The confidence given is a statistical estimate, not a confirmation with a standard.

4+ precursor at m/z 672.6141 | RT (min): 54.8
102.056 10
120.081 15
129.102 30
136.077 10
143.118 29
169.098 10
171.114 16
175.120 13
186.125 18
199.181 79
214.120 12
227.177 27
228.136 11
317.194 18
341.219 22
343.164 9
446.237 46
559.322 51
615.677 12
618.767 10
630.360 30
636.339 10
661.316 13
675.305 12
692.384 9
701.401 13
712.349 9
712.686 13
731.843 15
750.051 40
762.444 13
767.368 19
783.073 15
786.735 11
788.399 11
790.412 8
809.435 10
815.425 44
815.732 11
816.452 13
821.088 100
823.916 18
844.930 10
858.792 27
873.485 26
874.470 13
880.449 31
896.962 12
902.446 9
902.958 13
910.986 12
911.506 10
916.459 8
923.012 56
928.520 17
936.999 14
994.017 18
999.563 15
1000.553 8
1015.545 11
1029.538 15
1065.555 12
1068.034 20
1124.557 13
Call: IINVINDIADQTNLLALNAAIEAAR, carrying a potassium ion in place of a proton (+37.956 Da) at an undetermined site (confidence 90%)
Neutral mass: 2686.427 Da
Assignments: 102.056 [immonium E], 175.120 [y1+], 199.181 [a2+], 227.177 [b2+], 317.194 [y3+], 341.219 [b3+], 343.164 [int. IND], 446.237 [y4+], 559.322 [y5+], 630.360 [y6+], 701.401 [y7+], 896.962 [y17++], 911.506 [y9-NH3+], 928.520 [y9+], 999.563 [y10+], 1068.034 [y20++]

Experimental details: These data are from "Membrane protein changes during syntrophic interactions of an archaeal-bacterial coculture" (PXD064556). The study covers Nitratidesulfovibrio vulgaris str. Hildenborough and Methanococcus maripaludis S2. The sample: material: whole cells; medium: CCMA medium, anaerobic, 37 °C; time: stationary phase. Protein cleavage by trypsin. Fragmentation: HCD; instrument: Orbitrap Exploris 480.